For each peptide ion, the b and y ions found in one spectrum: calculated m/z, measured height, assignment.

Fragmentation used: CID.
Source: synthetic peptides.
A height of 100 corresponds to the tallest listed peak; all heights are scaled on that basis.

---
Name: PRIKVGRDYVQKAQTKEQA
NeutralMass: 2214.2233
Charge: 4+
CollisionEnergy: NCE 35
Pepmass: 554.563
mz: [1184.690,1130.616,1063.595,1059.593,1031.548,999.566,981.542,935.044,922.558,903.489,860.952,820.473,807.531,775.394,756.444,720.925,709.399,706.731,704.357,666.713,656.878,654.697,651.430,647.344,594.409,592.849,581.000,576.299,565.812,543.314,541.281,522.274,504.632,495.340,480.953,475.251,470.240,461.783,452.248,438.254,431.898,404.269,395.568,388.201,367.245,362.545,352.682,347.156,344.521,326.219,308.191,297.708,288.653,254.161,248.174,238.129,218.114,198.808,184.126,165.785]
abundance: [0.1,0.1,0.2,0.7,0.3,0.1,0.3,0.9,2.3,3.9,1.0,4.7,1.5,25.3,9.1,100.0,20.4,3.7,37.0,33.4,56.5,27.9,7.0,11.0,3.3,23.9,16.3,25.2,5.8,42.0,18.3,12.0,88.5,14.1,21.6,29.4,8.9,17.2,10.7,16.8,2.8,10.6,5.8,3.8,1.3,2.6,2.2,2.2,1.9,1.8,1.0,1.1,1.0,4.2,1.1,0.7,1.5,0.6,0.7,0.6]
assignment: ["b10","y10","b18(2+)","y18(2+)","y9","b17(2+)","y17(2+)","b16(2+)","b8","y8","y15(2+)","b14(2+)","b7","y7","b13(2+)","b12(2+)","b18(3+)","y18(3+)","y6","b17(3+)","b11(2+)","y17(3+)","b6","y11(2+)","b5","b10(2+)","b15(3+)","y5","y10(2+)","b9(2+)","y14(3+)","y13(3+)","b13(3+)","b4","b12(3+)","y4","y12(3+)","b8(2+)","y8(2+)","b11(3+)","y11(3+)","b7(2+)","b10(3+)","y7(2+)","b3","b9(3+)","y6(2+)","y3","y9(3+)","b6(2+)","b8(3+)","b5(2+)","y5(2+)","b2","b4(2+)","y4(2+)","y2","b5(3+)","b3(2+)","b4(3+)"]

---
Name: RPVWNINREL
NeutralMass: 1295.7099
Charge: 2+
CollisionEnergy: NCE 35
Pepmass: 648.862
mz: [1165.623,1140.616,1043.563,1036.580,944.495,880.479,766.436,758.416,653.352,644.373,583.315,570.812,539.309,531.289,522.285,518.794,472.751,440.743,417.246,353.230,327.180,261.145,254.161]
abundance: [0.2,84.0,17.2,1.1,72.8,31.3,38.0,12.5,10.5,2.0,100.0,21.1,18.1,12.4,16.7,96.3,2.4,3.6,7.2,13.8,1.5,2.1,15.9]
assignment: ["b9","y9","y8","b8","y7","b7","b6","y6","b5","y5","b9(2+)","y9(2+)","b4","y4","y8(2+)","b8(2+)","y7(2+)","b7(2+)","y3","b3","b5(2+)","y2","b2"]

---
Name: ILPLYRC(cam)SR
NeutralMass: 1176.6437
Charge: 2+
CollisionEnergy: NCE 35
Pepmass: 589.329
mz: [1064.567,1003.539,951.483,916.507,854.430,756.477,741.346,600.376,578.283,532.787,502.273,476.245,458.757,437.312,427.719,422.182,371.177,324.228,289.645,262.151,227.175,175.119]
abundance: [0.1,7.3,15.2,2.4,2.1,4.3,2.8,0.6,5.5,16.1,1.2,100.0,8.4,2.3,1.0,8.6,2.1,1.2,0.6,3.7,4.4,6.4]
assignment: ["y8","b8","y7","b7","y6","b6","y5","b5","y4","y8(2+)","b8(2+)","y7(2+)","b7(2+)","b4","y6(2+)","y3","y5(2+)","b3","y4(2+)","y2","b2","y1"]

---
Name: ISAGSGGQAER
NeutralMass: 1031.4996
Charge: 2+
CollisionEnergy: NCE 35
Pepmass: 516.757
mz: [919.423,858.395,832.391,761.354,729.353,704.332,658.315,617.300,560.279,530.257,503.257,473.235,460.215,416.699,416.214,381.180,375.199,352.670,329.182,309.154,304.162,272.160,201.123,175.119]
abundance: [24.0,11.7,82.5,74.2,4.9,43.3,7.1,77.5,28.7,2.2,10.2,9.7,49.6,100.0,12.6,7.3,19.5,5.8,11.4,0.4,9.4,5.8,20.1,8.7]
assignment: ["y10","b10","y9","y8","b9","y7","b8","y6","y5","b7","y4","b6","y10(2+)","y9(2+)","b5","y8(2+)","y3","y7(2+)","b4","y6(2+)","y2","b3","b2","y1"]

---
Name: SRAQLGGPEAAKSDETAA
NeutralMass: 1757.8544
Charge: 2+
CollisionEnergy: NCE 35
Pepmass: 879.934
mz: [1515.729,1497.729,1444.691,1368.687,1316.633,1253.660,1203.549,1166.628,1146.527,1089.506,1038.533,992.453,967.496,896.458,863.411,836.418,835.411,799.892,792.373,767.416,758.368,749.368,721.336,684.847,670.363,658.820,627.333,613.342,602.278,593.241,583.817,556.320,545.257,519.770,484.251,443.236,432.209,391.182,315.178]
abundance: [3.6,1.4,2.1,13.1,7.6,5.1,15.9,71.2,7.0,9.3,100.0,2.6,66.1,51.7,20.6,10.1,67.3,29.4,23.8,4.2,0.6,35.6,31.3,84.7,35.1,0.3,14.8,25.9,4.9,3.4,5.8,32.0,1.7,0.3,4.2,13.6,0.2,0.6,1.8]
assignment: ["y16","b15","y15","b14","y14","b13","y13","b12","y12","y11","b11","y10","b10","b9","y9","y17(2+)","b17(2+)","b16(2+)","y8","b8","y16(2+)","b15(2+)","y7","b14(2+)","b7","y14(2+)","b13(2+)","b6","y13(2+)","y6","b12(2+)","b5","y11(2+)","b11(2+)","b10(2+)","b4","y9(2+)","y4","b3"]

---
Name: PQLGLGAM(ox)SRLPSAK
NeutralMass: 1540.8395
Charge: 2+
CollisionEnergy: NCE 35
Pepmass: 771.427
mz: [1395.741,1324.704,1316.735,1237.672,1203.651,1146.630,1140.619,1033.546,1027.535,976.524,905.487,871.434,784.402,758.452,722.901,698.374,671.420,662.856,658.871,637.367,619.340,602.329,570.813,566.330,517.277,515.319,514.271,509.308,453.247,402.235,396.224,339.203,305.182,226.119,218.150]
abundance: [25.5,4.9,44.2,1.4,52.0,19.3,100.0,96.6,17.2,18.0,29.5,8.9,4.5,27.4,33.3,63.8,39.7,22.6,92.3,17.0,7.3,7.3,18.2,9.9,9.9,22.6,14.1,23.8,10.9,50.1,13.3,23.4,1.3,20.0,0.7]
assignment: ["b14","b13","y13","b12","y12","y11","b11","y10","b10","y9","y8","b9","b8","y7","y14(2+)","b14(2+)","y6","b13(2+)","y13(2+)","b7","b12(2+)","y12(2+)","b11(2+)","b6","y10(2+)","y5","b10(2+)","b5","y8(2+)","y4","b4","b3","y3","b2","y2"]